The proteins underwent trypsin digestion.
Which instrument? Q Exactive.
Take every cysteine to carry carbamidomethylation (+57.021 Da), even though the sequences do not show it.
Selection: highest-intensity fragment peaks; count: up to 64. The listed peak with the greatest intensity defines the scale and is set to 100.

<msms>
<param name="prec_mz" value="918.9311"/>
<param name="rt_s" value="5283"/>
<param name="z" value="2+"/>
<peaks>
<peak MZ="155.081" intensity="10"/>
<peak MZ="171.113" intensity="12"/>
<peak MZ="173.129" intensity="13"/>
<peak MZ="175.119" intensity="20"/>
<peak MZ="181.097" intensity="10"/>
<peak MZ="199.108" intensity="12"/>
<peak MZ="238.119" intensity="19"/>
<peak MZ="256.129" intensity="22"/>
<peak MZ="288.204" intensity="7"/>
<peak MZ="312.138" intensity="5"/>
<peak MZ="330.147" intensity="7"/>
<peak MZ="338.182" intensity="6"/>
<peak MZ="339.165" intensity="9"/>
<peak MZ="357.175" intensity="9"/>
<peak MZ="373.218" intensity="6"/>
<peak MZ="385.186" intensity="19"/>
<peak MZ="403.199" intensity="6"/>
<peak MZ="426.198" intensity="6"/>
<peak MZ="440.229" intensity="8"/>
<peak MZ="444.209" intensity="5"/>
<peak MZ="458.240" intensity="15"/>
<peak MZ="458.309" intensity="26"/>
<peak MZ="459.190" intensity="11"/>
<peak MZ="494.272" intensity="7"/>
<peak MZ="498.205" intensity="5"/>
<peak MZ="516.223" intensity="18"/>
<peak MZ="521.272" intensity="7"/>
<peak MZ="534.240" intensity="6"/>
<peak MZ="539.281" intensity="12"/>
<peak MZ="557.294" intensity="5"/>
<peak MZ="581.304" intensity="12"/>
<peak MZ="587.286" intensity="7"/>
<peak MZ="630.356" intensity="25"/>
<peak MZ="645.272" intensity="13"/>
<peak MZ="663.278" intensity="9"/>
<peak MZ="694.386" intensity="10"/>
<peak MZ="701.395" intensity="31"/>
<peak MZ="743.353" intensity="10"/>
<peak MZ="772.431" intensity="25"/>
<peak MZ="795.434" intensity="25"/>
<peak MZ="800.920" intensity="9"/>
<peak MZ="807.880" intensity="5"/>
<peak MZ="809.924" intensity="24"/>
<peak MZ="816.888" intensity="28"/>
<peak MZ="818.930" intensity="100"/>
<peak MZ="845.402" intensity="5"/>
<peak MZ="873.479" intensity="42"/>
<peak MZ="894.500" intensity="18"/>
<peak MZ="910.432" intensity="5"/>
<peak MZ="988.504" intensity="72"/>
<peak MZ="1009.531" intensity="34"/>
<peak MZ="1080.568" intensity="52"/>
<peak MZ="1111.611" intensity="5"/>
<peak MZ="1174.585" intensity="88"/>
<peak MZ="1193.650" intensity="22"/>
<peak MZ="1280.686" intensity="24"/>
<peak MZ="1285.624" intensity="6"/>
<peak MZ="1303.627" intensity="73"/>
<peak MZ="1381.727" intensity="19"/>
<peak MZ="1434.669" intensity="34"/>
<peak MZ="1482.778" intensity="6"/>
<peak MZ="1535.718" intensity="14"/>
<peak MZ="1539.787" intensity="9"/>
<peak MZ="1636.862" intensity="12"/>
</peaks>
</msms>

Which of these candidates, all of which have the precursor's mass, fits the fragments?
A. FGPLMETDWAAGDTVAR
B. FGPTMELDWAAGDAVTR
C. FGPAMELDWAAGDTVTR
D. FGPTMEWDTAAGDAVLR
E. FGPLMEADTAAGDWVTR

Option D.

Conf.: high
Peak annotations:
175.119,y1+ +R
288.204,y2+ +L
458.309,y4+ +AV
630.356,y6+ +GD
701.395,y7+ +A
772.431,y8+ +A
873.479,y9+ +T
988.504,y10+ +D
1174.585,y11+ +W
1303.627,y12+ +E
1434.669,y13+ +M
1535.718,y14+ +T
816.888,y15++ +P
845.402,y16++ +G
403.199,b4+
534.240,b5+ +M
663.278,b6+ +E
1285.624,y12-H2O+
807.880,y15-H2O++
385.186,b4-H2O+
516.223,b5-H2O+
645.272,b6-H2O+
155.081,internal GP
171.113,internal AV
181.097,internal PT-H2O
199.108,internal PT
238.119,internal GPT-H2O
256.129,internal GPT
312.138,internal PTM-H2O
330.147,internal PTM
459.190,internal PTME
Probable co-eluting peptide: SLPGTTSLADVTLSGVYR, charge 2, m/z 918.99; its peaks: y2+ 338.182, y4+ 494.272, b6+ 557.294, y5+ 581.304, y6+ 694.386, y7+ 795.434, y8+ 894.500, y9+ 1009.531, y10+ 1080.568, y11+ 1193.650, y12+ 1280.686, y13+ 1381.727, y14+ 1482.778, y16+ 1636.862